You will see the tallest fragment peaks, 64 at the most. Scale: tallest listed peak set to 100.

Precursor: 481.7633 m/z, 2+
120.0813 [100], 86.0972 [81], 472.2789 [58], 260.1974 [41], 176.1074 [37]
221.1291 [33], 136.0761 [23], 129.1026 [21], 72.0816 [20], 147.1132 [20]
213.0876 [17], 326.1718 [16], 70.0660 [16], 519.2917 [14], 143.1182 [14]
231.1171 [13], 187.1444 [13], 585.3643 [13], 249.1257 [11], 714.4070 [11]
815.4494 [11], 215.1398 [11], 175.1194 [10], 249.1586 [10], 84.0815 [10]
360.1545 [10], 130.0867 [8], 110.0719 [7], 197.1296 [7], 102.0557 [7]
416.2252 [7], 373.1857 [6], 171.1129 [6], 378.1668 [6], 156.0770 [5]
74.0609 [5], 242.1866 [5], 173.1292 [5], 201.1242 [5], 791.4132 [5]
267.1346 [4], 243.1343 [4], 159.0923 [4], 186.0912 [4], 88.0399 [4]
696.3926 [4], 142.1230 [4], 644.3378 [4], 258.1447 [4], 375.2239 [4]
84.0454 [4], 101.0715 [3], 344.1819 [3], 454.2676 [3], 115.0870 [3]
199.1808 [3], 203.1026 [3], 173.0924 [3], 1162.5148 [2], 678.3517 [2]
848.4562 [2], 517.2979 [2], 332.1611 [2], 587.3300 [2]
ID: FTEIPDLK, 0.99
Monoisotopic mass: 961.5120 Da
Cleavages seen: 7 of 7
Neutral mass: 961.512 Da
Order not fixed by the main ion series: none
Fragment annotation:
| m/z | ion |
|---|---|
| 120.0813 | imm(F) |
| 86.0972 | imm(L/I) |
| 472.2789 | y4+ |
| 260.1974 | y2+ |
| 221.1291 | a2+ |
| 129.1026 | y1-H2O+ |
| 147.1132 | y1+ |
| 213.0876 | PD internal |
| 326.1718 | IPD internal |
| 70.0660 | imm(P) |
| 231.1171 | b2-H2O+ |
| 585.3643 | y5+ |
| 249.1257 | b2+ |
| 714.4070 | y6+ |
| 815.4494 | y7+ |
| 215.1398 | EI-CO internal |
| 84.0815 | imm(K-NH3) |
| 360.1545 | b3-H2O+ |
| 130.0867 | y1-NH3+ |
| 102.0557 | imm(E) |
| 378.1668 | b3+ |
| 74.0609 | imm(T) |
| 242.1866 | y2-H2O+ |
| 243.1343 | EI internal |
| 88.0399 | imm(D) |
| 696.3926 | y6-H2O+ |
| 375.2239 | y3+ |
| 84.0454 | imm(E-H2O) |
| 344.1819 | TEI internal |
| 454.2676 | y4-H2O+ |

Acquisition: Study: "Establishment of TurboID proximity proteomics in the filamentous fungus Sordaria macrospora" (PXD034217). Organism of origin: Sordaria macrospora. The sample: material: mycelium; medium: Sordaria Westergaard's medium with 50 nM biotin and 40 mg/L arginine; time: 4 days growth; treatment: biotin boost 10 µM, 30 min; extract: biotin affinity purification (Strep-Tactin). Protease for the digest: trypsin. The mass spectrometer was Q Exactive HF. The peak lists were processed by MaxQuant, which moves fragments of known charge to their 1+ m/z.